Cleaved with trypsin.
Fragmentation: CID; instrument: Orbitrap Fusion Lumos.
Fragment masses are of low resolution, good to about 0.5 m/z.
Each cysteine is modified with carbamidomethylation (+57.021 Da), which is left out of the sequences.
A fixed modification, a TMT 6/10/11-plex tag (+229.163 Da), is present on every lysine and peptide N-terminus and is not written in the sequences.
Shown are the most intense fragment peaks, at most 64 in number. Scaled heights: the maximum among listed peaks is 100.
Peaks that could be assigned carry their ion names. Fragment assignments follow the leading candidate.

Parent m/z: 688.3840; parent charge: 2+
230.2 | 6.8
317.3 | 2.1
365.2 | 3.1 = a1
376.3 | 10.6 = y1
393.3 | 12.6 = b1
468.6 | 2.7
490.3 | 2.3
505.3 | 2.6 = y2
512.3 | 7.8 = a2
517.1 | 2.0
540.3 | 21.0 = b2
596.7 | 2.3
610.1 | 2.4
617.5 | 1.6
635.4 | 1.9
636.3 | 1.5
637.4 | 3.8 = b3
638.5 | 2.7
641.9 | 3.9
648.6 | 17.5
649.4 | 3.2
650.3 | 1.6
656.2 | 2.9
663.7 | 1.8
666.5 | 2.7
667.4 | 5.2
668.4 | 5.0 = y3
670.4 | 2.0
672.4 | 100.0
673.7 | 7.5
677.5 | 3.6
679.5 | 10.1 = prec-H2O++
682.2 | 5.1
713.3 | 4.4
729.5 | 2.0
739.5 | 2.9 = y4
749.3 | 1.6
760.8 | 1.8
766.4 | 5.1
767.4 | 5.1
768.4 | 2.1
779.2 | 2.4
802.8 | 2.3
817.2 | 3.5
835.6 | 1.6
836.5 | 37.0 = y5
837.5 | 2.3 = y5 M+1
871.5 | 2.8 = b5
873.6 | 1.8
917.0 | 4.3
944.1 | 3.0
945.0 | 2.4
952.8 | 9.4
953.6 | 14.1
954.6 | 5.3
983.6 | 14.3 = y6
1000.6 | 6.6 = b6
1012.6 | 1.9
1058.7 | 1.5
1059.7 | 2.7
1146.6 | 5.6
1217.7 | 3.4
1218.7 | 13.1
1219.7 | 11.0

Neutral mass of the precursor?
Take the m/z, subtract 1.00728, multiply what remains by 2, and you get 1374.753 Da.

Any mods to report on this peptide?
No, there is none to report.

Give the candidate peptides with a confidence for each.
1. YFPAYEK 99%

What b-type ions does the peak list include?
b1, b2, b3, b5 and b6.

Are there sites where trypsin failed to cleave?
Zero.

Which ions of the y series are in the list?
y1, y2, y3, y4, y5 and y6.